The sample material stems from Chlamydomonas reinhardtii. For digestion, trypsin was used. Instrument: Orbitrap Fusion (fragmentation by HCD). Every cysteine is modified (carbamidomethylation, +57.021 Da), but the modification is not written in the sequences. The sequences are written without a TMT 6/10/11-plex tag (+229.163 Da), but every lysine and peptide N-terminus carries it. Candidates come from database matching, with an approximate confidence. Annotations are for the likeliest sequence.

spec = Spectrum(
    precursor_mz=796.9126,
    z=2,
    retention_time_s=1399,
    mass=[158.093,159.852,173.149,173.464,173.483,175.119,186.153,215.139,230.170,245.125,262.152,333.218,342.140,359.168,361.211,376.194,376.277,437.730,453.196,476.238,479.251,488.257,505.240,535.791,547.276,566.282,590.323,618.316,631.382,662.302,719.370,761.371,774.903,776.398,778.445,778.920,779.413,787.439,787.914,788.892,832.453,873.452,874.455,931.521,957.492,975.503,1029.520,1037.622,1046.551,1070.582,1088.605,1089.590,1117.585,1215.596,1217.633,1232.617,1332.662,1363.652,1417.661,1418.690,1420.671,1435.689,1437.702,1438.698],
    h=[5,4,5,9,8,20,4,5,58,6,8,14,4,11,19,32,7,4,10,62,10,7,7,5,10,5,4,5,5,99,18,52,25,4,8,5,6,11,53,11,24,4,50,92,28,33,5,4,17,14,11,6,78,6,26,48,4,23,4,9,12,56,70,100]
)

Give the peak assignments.
175.12 → y1
262.15 → y2
376.19 → y3
505.24 → y4
618.32 → y5
719.37 → y6
832.45 → y7
931.52 → y8
1046.55 → y9
1117.59 → y10
1232.62 → y11
361.21 → b1
476.24 → b2
547.28 → b3
662.30 → b4
761.37 → b5
874.46 → b6
975.50 → b7
1217.63 → b9
158.09 → y1-NH3
245.13 → y2-NH3
359.17 → y3-NH3
1029.52 → y9-NH3
1215.60 → y11-NH3
957.49 → b7-H2O
1070.58 → b8-H2O
333.22 → a1
787.91 → precursor-H2O++
215.14 → int LT
230.17 → cleaved tag

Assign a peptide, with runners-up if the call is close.
MDADVLTIENSR (prob. 99%)

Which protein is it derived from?
5-methyltetrahydropteroyltriglutamate--homocysteine methyltransferase (Q39586), residues 671 to 682; number of other genes with the same peptide: 1.

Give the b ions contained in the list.
b1, b2, b3, b4, b5, b6, b7 and b9.

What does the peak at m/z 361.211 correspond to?
That peak, m/z 361.211, is b1: the first residue (M), charge 1+.

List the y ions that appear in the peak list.
y1, y2, y3, y4, y5, y6, y7, y8, y9, y10 and y11.